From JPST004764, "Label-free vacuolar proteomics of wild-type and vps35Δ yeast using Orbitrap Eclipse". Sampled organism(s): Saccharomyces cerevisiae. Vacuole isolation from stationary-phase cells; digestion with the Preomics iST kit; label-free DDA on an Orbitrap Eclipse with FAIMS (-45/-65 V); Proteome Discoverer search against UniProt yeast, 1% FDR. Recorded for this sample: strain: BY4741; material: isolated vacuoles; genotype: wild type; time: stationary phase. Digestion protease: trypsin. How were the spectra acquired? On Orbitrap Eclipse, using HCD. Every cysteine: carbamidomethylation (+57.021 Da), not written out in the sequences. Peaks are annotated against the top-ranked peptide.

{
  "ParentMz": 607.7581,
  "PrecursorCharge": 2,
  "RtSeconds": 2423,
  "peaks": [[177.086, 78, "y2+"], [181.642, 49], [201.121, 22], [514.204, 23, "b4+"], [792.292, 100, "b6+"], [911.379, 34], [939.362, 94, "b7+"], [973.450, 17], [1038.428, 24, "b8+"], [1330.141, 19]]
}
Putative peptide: HFNDYDFVSA (very likely)
PTMs: none
Theoretical neutral mass: 1213.5040 Da
Bonds covered: 4 of 9
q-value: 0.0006
Protein: Protein disulfide-isomerase (PDI1, P17967)
Protein positions: 184-193
Peptide ends: one end was not made by the enzyme
Residues the ladder does not order: H1-D4, Y5-D6, S9-A10